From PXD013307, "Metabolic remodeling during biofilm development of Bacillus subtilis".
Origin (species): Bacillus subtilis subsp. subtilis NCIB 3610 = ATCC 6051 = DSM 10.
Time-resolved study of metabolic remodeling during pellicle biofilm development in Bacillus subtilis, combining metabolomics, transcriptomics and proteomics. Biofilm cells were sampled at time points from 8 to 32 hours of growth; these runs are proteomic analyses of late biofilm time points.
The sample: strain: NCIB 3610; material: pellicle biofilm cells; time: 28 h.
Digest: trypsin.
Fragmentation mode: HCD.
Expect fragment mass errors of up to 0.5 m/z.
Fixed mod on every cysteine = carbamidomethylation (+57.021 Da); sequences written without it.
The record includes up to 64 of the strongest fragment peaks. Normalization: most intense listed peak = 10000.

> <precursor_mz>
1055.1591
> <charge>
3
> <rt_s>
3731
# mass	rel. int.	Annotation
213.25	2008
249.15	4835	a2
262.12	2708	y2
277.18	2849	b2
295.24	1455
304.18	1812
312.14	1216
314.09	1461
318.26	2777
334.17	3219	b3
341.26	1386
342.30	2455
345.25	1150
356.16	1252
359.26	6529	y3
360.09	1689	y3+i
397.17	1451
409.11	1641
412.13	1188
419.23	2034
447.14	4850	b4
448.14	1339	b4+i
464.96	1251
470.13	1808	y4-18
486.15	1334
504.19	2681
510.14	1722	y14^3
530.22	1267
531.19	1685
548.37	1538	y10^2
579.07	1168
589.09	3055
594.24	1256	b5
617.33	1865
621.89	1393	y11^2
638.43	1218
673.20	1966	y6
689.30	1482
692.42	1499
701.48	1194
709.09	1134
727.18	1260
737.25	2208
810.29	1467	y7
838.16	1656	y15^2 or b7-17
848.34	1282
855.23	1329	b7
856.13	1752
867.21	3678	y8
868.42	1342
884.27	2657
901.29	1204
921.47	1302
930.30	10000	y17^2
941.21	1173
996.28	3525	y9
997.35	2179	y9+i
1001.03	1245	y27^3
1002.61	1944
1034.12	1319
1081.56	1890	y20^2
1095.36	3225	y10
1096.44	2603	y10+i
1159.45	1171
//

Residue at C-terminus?
K, that is, lysine.

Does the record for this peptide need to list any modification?
Yep: oxidation on M5 and oxidation on M6.

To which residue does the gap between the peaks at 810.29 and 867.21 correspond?
The observed gap, 56.92, agrees with the residue mass of glycine (G), 57.02.

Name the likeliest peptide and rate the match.
YIGIM[+15.9949]M[+15.9949]NFFGVPSFDGIFVEGHNAEPDK (confidence 0.99)

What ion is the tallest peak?
The peak at m/z 930.30 is assigned to y17^2, which represents the last 17 residues (PSFDGIFVEGHNAEPDK), charge 2+.

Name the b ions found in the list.
b2, b3, b4, b5 and b7.

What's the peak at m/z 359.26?
The signal at m/z 359.26 corresponds to y3, namely the last 3 residues (PDK), charge 1+.

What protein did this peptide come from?
FMN-dependent NADH:quinone oxidoreductase 2 (azoR2, O32224), residues 165 to 192.